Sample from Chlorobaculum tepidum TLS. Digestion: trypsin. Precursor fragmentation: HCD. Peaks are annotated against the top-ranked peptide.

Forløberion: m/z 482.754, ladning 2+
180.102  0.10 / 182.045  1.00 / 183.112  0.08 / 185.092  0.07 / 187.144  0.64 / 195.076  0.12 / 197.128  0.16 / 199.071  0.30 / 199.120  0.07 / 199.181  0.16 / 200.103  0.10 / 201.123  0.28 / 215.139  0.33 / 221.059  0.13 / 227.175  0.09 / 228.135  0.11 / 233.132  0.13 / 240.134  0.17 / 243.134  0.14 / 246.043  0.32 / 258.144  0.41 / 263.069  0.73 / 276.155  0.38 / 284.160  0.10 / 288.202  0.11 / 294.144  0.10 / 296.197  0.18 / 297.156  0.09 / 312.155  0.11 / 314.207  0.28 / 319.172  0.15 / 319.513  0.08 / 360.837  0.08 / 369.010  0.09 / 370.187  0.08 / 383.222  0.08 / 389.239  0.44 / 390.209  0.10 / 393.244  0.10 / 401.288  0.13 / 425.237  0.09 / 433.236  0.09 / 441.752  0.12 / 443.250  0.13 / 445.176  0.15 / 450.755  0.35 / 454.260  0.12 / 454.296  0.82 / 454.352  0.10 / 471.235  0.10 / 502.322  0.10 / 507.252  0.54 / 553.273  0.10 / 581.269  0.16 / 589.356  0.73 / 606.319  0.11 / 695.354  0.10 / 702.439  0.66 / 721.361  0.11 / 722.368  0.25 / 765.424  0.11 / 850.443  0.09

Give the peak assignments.
276.155: y2 | 389.239: y3 | 502.322: y4 | 589.356: y5 | 702.439: y6 | 425.237: y7++ | 263.069: b2 | 258.144: y2-H2O | 393.244: y7-CH4SO++ | 199.071: b2-CH4SO | 312.155: b3-CH4SO | 445.176: b4-H2O | 450.755: parent-CH4SO++ | 296.197: int ISI-H2O | 314.207: int ISI | 443.250: int SIIE

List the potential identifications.
DM[Oxidation]ISIIEK
Probability: 99%

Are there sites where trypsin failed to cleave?
Missed cleavages: none.

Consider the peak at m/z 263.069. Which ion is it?
The ion b2 gives the peak at m/z 263.069; it corresponds to the first 2 residues (DM), charge 1+.

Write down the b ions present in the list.
b2.